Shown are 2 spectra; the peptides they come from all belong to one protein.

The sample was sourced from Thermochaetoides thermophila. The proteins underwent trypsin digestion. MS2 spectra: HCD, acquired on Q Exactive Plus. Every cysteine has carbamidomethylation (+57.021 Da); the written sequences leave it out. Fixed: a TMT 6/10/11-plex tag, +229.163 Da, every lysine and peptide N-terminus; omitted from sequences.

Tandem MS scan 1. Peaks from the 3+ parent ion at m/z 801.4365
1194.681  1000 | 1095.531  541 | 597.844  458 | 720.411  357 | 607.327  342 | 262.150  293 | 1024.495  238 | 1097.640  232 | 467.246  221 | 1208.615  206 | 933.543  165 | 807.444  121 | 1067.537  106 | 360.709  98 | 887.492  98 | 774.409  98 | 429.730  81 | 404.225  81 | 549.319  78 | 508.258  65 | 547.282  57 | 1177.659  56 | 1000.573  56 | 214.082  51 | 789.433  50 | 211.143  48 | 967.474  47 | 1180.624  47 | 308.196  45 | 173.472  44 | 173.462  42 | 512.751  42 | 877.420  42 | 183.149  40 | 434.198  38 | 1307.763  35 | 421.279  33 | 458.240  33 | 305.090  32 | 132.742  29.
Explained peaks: 262.15 (y_2), 434.20 (y_4), 547.28 (y_5), 774.41 (y_7), 887.49 (y_8), 1000.57 (y_9), 549.32 (y_10^2+), 1194.68 (y_11), 597.84 (y_11^2+), 1307.76 (y_12), 508.26 (b_2), 607.33 (b_3), 720.41 (b_4), 807.44 (b_5), 967.47 (b_6), 1024.50 (b_7), 1095.53 (b_8), 1208.62 (b_9), 1177.66 (y_11-17), 789.43 (b_5-18), 1067.54 (a_8), 1180.62 (a_9), 183.15 (int. LP-28), 211.14 (int. LP), 305.09 (int. SCG), 308.20 (int. LPP), 421.28 (int. LPPL)
First choice: DYVLSCGALPPLLNLLGDSR
Conf.: 99%

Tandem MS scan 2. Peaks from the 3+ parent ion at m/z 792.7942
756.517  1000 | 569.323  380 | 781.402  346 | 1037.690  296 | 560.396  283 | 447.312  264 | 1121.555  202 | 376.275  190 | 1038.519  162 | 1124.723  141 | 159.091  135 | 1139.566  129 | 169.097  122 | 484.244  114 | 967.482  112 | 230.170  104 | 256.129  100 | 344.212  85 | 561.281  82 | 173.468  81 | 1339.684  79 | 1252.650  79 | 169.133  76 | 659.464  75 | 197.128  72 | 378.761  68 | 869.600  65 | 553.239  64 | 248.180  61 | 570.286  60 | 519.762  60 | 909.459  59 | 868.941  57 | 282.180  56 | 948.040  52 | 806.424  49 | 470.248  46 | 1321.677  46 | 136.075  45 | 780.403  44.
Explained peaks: 376.28 (y_1), 447.31 (y_2), 560.40 (y_3), 659.46 (y_4), 756.52 (y_5), 378.76 (y_5^2+), 869.60 (y_6), 1037.69 (y_8), 1124.72 (y_9), 344.21 (b_1), 569.32 (b_3), 781.40 (b_5), 967.48 (b_6), 1038.52 (b_7), 1139.57 (b_8), 1252.65 (b_9), 1339.68 (b_10), 1121.56 (b_8-18), 1321.68 (b_10-18), 169.10 (int. PA), 169.13 (int. PV-28), 197.13 (int. PV), 256.13 (int. SPA), 282.18 (int. PAL), 159.09 (Imm-W), 230.17 (intact tag)
First choice: NPQPDWATISPALPVLAK
Conf.: 99%

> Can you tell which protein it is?
Importin subunit alpha (CTHT_0052900, G0SDT2, Chaetomium thermophilum).

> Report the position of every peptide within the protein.
DYVLSCGALPPLLNLLGDSR (202-221), NPQPDWATISPALPVLAK (241-258).

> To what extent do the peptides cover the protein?
7% (38 of 545 residues).